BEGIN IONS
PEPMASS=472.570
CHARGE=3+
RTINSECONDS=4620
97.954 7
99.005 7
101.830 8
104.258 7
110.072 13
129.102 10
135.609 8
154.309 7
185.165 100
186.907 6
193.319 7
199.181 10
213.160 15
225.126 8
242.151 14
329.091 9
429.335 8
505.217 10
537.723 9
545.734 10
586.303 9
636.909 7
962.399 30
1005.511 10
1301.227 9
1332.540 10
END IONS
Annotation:
| m/z | ion |
|---|---|
| 586.303 | y5 |
| 962.399 | y8 +DNM(+15.99) |
| 545.734 | y9(2+) +Q |
| 213.160 | b2 +VI |
| 129.102 | y1-18 |
| 185.165 | a2 |
| 242.151 | int(IQ) |
| 110.072 | imm(H) |
Candidate: VIIQDNM(+15.99)HSNTK, probable, 90%
Modified residues: oxidation on M7
Intensity explained: 58%

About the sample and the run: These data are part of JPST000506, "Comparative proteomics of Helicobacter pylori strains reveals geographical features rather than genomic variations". The sample: organism: Helicobacter pylori. The peptides come from proteins digested with trypsin.